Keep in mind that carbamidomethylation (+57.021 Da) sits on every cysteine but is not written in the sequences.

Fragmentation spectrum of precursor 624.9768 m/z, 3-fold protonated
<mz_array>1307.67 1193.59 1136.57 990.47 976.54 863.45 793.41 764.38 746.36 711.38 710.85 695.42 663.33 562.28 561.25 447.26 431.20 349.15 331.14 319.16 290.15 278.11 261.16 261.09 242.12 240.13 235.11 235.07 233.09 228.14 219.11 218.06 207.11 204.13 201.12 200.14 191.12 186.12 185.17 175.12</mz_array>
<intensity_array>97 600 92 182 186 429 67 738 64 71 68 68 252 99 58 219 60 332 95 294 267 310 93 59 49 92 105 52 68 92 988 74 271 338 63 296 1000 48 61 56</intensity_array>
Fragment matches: 191.12: a2 | 219.11: b2 | 764.38: y7 | 1193.59: y11 | 863.45: y8 | 204.13: y2 | 349.15: int(AYN) | 278.11: int(YN) | 200.14: int(NI-CO) | 319.16: y3 | 207.11: int(AY-CO) | 290.15: b3 | 663.33: y6 | 447.26: y4 | 976.54: y9 | 235.11: int(AY) | 562.28: y5 | 331.14: int(IGC) | 1136.57: y10 | 228.14: int(NI) | 218.06: int(GC) | 710.85: y13++ | 746.36: y7-H2O | 201.12: int(VT) | 186.12: y2-H2O
Peptide call: FAAYNIGCLVTTDKDGK (99%)
Modified residues: only the fixed ones; Molecular formula: C82H129N21O27S; Calculated monoisotopic mass: 1871.9087 Da; Precursor mass error: -0.1 ppm; Bonds covered: 13 of 16; Precursor neutral mass: 1871.909 Da

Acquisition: Conditions of this sample: organism: Thalassiosira pseudonana; strain: CCMP1335; material: whole cells; treatment: cobalt added (no zinc); time: log phase; medium: EDTA-buffered trace metal seawater medium. Proteolysis was carried out with trypsin. What were the spectra measured on? Q Exactive.